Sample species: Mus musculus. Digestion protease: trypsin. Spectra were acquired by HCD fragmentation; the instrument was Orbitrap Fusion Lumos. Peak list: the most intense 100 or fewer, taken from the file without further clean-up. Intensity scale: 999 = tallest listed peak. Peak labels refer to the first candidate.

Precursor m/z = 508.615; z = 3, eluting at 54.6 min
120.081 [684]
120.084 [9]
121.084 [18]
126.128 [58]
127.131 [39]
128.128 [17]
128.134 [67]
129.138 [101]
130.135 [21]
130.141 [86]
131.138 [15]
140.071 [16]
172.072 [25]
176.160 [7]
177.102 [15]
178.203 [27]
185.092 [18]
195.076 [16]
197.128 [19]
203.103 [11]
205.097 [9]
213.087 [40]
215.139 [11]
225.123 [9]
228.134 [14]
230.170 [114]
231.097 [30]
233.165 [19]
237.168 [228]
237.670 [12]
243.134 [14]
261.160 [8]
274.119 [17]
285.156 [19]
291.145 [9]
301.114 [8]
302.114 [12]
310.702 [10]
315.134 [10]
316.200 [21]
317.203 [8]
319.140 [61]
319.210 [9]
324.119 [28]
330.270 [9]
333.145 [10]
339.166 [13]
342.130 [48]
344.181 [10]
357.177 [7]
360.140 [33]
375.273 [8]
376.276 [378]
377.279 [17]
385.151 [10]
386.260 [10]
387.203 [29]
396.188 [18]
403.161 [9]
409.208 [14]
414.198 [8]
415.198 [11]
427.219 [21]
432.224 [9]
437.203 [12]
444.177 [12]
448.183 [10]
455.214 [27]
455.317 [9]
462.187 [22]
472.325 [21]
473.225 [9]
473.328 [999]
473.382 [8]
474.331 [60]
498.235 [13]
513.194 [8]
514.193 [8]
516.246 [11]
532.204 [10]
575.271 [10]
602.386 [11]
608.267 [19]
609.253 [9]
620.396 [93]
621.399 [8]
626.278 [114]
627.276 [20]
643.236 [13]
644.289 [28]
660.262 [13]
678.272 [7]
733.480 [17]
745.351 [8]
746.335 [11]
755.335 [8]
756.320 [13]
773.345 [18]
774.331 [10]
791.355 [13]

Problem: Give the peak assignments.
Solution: 120.081 [Imm-F], 121.084 [Imm-F isotope], 126.128 [tag reporter], 127.131 [tag reporter], 128.128 [tag reporter], 128.134 [tag reporter], 129.138 [tag reporter], 130.135 [tag reporter], 130.141 [tag reporter], 131.138 [tag reporter], 172.072 [NG internal], 177.102 [GF-CO internal], 203.103 [a2+], 205.097 [GF internal], 213.087 [b2-H2O+], 215.139 [EI-CO internal], 225.123 [EI-H2O internal], 228.134 [IN internal], 230.170 [tag ion], 231.097 [b2+], 233.165 [FL-CO internal], 237.168 [y2++], 237.670 [y2++ isotope], 243.134 [EI internal], 261.160 [FL internal], 285.156 [ING internal], 310.702 [y3++], 319.140 [NGF internal], 339.166 [EIN-H2O internal], 342.130 [b3-H2O+], 344.181 [TEI internal], 357.177 [EIN internal], 360.140 [b3+], 376.276 [y1+], 377.279 [y1+ isotope], 414.198 [EING internal], 432.224 [INGF internal], 455.214 [b4-H2O+], 455.317 [y2-H2O+], 473.225 [b4+], 473.328 [y2+], 474.331 [y2+ isotope], 602.386 [y3-H2O+], 620.396 [y3+], 621.399 [y3+ isotope], 626.278 [b6-H2O+], 627.276 [b6-H2O+ isotope], 644.289 [b6+], 733.480 [y4+], 773.345 [b7-H2O+], 774.331 [b7-NH3+], 791.355 [b7+]

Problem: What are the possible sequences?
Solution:
  ETEINGFLFPK[+229.1629] | 0.99

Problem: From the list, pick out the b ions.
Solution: b2, b3, b4, b6 and b7.

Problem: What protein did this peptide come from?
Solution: Sterol 26-hydroxylase, mitochondrial (Cyp27a1, Q9DBG1), residues 413 to 423.

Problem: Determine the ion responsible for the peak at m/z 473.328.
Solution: At m/z 473.328: y2+, corresponding to the last 2 residues (PK), charge 1+.

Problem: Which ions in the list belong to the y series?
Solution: y1, y2, y3 and y4.